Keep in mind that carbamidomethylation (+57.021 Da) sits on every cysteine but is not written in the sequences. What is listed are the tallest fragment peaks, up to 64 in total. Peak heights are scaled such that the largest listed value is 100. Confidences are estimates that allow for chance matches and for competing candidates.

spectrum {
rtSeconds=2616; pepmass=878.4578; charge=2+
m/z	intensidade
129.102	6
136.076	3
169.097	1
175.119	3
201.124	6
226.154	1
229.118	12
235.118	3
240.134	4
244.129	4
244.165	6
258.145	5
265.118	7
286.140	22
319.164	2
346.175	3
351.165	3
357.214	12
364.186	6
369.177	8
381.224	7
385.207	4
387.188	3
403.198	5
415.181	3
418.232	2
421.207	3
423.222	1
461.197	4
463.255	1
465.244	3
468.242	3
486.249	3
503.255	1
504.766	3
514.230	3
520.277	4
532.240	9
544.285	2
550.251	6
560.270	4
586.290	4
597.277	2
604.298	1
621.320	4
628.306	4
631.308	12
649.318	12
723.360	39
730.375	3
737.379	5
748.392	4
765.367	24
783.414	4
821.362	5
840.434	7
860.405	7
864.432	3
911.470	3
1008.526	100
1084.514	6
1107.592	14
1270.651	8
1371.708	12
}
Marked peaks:
244.17,y(2) +PK
381.22,y(3) +H
544.29,y(4) +Y
783.41,y(7) +PAA
840.43,y(8) +G
911.47,y(9) +A
1008.53,y(10) +P
504.77,y(10)²⁺
1107.59,y(11) +V
1270.65,y(12) +Y
1371.71,y(13) +T
229.12,b(2) +VE
286.14,b(3) +G
385.21,b(4) +V
486.25,b(5) +T
649.32,b(6) +Y
748.39,b(7) +V
129.10,y(1)-H2O
226.15,y(2)-H2O
468.24,b(5)-H2O
631.31,b(6)-H2O
730.38,b(7)-H2O
201.12,a(2)
258.15,a(3)
357.21,a(4)
621.32,a(6)
169.10,internal PA
235.12,internal HP
240.13,internal PAA
265.12,internal TY
346.18,internal VTY-H2O
364.19,internal VTY
387.19,internal EGVT
403.20,internal PAAY
421.21,internal GVTY
463.26,internal VTYV
465.24,internal PAGPAA
136.08,immonium Y
Call: VEGVTYVPAGPAAYHPK (99%)
Precursor mass error: +1.1 ppm | From protein: Phenylalanine--tRNA ligase beta subunit (pheT, Q1D6D9) | Measured neutral mass: 1754.901 Da | Stretches of unproven order: V1-E2, P11-A13, P16-K17

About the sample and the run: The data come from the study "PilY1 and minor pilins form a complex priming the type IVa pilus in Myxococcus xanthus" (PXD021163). Material from Myxococcus xanthus DK 1622 was analysed. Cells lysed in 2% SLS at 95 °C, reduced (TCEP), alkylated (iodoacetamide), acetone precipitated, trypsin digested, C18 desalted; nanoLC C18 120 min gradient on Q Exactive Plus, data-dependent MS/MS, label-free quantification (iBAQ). Conditions of this sample: strain: DK1622 derivative. The proteins were cleaved with trypsin.